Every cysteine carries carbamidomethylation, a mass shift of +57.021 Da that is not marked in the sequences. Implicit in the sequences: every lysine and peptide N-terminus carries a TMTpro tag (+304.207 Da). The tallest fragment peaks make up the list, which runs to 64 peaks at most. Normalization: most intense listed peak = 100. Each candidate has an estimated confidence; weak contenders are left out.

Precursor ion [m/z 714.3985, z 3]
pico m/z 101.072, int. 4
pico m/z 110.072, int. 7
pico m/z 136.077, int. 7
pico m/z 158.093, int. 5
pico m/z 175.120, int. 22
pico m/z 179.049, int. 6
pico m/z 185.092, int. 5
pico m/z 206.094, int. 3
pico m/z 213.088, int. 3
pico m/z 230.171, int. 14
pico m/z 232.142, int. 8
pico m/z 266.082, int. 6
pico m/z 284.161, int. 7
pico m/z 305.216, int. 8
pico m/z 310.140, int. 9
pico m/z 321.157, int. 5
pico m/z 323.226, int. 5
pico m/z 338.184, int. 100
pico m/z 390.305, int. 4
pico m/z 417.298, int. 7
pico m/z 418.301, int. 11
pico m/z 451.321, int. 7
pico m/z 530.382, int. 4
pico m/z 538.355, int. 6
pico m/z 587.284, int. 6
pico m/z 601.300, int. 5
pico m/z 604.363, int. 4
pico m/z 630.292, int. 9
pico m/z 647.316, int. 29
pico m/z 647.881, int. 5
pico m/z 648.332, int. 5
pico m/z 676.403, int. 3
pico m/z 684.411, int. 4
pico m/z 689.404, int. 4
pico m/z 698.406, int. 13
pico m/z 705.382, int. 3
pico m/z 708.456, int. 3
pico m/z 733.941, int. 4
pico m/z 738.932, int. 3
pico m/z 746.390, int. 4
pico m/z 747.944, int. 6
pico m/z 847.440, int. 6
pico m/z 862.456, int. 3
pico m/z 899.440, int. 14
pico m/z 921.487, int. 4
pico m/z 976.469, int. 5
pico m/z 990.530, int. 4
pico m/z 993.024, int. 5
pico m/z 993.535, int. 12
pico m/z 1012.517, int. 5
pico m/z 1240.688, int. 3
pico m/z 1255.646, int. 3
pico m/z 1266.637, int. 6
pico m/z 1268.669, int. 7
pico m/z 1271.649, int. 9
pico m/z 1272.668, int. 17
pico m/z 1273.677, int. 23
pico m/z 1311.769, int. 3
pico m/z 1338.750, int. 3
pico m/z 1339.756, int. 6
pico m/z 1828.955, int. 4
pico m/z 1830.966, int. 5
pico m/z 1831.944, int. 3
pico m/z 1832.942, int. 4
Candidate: LGEKEETVPPDYR (confidence 99%)
Modified residues: only the fixed ones | Formula: C83[13C]14H155N19[15N]4O30 | Calculated monoisotopic mass: 2140.1661 Da | Precursor mass error: +3.5 ppm | Share of listed intensity explained: 51% | Bond coverage: 8 of 12 | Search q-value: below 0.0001 | Organism: Mus musculus | Precursor neutral mass: 2140.174 Da | Stretches of unproven order: G2-E3, K4-E5, P9-D11
Fragment annotation: 175.12 y1+ | 338.18 y2+ | 647.32 y5+ | 746.39 y6+ | 847.44 y7+ | 976.47 y8+ | 862.46 y12++ | 418.30 b1+ | 604.36 b3+ | 647.88 b6++ | 698.41 b7++ | 747.94 b8++ | 158.09 y1-NH3+ | 321.16 y2-NH3+ | 630.29 y5-NH3+ | 689.40 b7-H2O++ | 738.93 b8-H2O++ | 390.31 a1+ | 185.09 internal PD-CO | 213.09 internal PD | 310.14 internal PPD | 136.08 Imm-Y | 305.22 cleaved tag

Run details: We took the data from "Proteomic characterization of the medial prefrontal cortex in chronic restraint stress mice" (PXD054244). Sampled organism(s): Mus musculus. Experimental condition: material: medial prefrontal cortex. Protease: trypsin. Instrument of acquisition: Orbitrap Fusion Lumos.